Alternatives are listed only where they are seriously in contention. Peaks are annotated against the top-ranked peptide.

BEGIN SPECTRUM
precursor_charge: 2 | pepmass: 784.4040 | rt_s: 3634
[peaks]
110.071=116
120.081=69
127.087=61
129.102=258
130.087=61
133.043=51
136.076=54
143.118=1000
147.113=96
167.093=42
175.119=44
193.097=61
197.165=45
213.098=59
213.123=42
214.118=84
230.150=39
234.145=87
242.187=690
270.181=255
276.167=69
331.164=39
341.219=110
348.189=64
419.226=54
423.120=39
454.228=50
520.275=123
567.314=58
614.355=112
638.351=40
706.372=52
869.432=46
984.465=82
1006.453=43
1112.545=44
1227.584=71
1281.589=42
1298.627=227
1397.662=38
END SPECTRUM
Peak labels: y1-H2O+ = 129.102, y1-NH3+ = 130.087, imm(Y) = 136.076, a1+ = 143.118, y1+ = 147.113, y2+ = 234.145, a2+ = 242.187, b2+ = 270.181, y3-NH3+ = 331.164, b3+ = 341.219, y3+ = 348.189, y4+ = 419.226, y5+ = 520.275, b5-NH3+ = 567.314, y7+ = 706.372, y8+ = 869.432, y9+ = 984.465, y10+ = 1112.545, y11+ = 1227.584, y12-NH3+ = 1281.589, y12+ = 1298.627
First choice: (cam)-IVADKDYSVTANSK
Confidence in the match: 70%
Measured neutral mass: 1566.793 Da

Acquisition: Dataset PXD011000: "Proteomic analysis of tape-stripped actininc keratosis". Sample: Homo sapiens. Experimental condition: material: skin stratum corneum (tape strip); clinical group: actinic keratosis lesion. Digestion enzyme: trypsin. Setup: Q Exactive, HCD.